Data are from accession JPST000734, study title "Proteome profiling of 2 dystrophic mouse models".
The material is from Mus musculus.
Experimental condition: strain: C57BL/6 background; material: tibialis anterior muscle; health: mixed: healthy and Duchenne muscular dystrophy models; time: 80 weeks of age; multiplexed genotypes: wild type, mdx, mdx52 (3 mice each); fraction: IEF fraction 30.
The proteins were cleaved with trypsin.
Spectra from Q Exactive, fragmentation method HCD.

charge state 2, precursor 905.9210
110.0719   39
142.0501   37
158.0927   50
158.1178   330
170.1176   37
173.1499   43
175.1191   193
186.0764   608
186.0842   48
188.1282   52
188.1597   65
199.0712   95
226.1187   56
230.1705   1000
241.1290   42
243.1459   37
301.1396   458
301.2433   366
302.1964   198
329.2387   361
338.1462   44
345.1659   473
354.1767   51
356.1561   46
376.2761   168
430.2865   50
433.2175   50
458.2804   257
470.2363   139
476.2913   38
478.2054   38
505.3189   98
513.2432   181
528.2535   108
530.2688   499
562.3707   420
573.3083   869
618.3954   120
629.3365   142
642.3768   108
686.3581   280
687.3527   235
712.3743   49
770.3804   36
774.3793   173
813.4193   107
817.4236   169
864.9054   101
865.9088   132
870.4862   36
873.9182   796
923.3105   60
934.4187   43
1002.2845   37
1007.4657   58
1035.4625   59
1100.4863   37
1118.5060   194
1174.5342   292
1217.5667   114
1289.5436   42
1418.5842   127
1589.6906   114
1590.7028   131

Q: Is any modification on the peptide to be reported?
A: Yes; a TMT 6/10/11-plex tag on the N-terminus, carbamidomethylation on C6 and oxidation on M8.

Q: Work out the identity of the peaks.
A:
175.1191,y1 +R
433.2175,y5
530.2688,y6 +P
629.3365,y7 +V
329.2387,b1 +(+229.16)-V
458.2804,b2 +E
573.3083,b3 +D
687.3527,b4 +N
774.3793,b5 +S
934.4187,b6 +C(+57.02)
1035.4625,b7 +T
158.0927,y1-NH3
513.2432,y6-NH3
712.3743,y8-CH4SO
813.4193,y9-CH4SO
1174.5342,y12-CH4SO
1118.5060,b8-CH4SO
1217.5667,b9-CH4SO
301.2433,a1
430.2865,a2
1007.4657,a7
873.9182,parent-CH4SO++
356.1561,internal PGGGS
230.1705,cleaved tag

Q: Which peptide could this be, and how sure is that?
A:
1. (+229.16)-VEDNSC(+57.02)TM(+15.99)VPGGGSR, 99%

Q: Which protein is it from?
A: Dystonin (Dst, Q91ZU6), residues 2321 to 2335.